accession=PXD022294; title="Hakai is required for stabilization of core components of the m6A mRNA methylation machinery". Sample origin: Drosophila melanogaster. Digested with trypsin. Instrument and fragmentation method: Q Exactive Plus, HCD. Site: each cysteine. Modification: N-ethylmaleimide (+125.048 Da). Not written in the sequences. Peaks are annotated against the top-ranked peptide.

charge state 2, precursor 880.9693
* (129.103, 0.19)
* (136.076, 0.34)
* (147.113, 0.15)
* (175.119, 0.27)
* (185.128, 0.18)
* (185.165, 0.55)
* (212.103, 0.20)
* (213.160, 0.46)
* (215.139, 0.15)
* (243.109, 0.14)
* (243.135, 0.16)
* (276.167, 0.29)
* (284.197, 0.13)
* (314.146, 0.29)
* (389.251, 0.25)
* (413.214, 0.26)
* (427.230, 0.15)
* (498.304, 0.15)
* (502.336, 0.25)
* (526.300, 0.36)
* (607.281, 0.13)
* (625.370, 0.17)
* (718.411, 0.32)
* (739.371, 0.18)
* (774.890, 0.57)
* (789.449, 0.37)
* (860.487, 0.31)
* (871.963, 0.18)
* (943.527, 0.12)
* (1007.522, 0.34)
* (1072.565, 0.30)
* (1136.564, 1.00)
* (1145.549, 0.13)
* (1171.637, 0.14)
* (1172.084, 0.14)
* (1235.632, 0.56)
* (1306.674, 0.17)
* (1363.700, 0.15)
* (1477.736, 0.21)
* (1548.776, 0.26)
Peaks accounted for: [(175.119, "y1 +R"), (276.167, "y2 +T"), (389.251, "y3 +L"), (502.336, "y4 +L"), (718.411, "y6 +SQ[Deamidated]"), (789.449, "y7 +A"), (860.487, "y8 +A"), (1007.522, "y9 +M[Oxidation]"), (1136.564, "y10 +E"), (1235.632, "y11 +V"), (1306.674, "y12 +A"), (1363.700, "y13 +G"), (1477.736, "y15 +GG"), (739.371, "y15++"), (1548.776, "y16 +A"), (774.890, "y16++"), (213.160, "b2 +LV"), (284.197, "b3 +A"), (526.300, "b7"), (625.370, "b8 +V"), (943.527, "y9-CH4SO"), (1072.565, "y10-CH4SO"), (1171.637, "y11-CH4SO"), (185.165, "a2"), (498.304, "a7"), (871.963, "prec-H2O++"), (215.139, "internal-LT"), (243.109, "internal-AGGG"), (243.135, "internal-Q[Deamidated]L")]
Hits:
1. LVAGGGAVEM[Oxidation]AASQ[Deamidated]LLTR [firm]
Chemical formula: C74H129N21O26S; Share of listed intensity explained: 80%; Backbone bonds with an ion: 14 of 17; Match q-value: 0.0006; From protein: T-complex protein 1 subunit gamma (CCT3, P48605); Organism: Drosophila melanogaster; Precursor neutral mass: 1759.924 Da; Order taken from the database: L1-V2, S13-Q14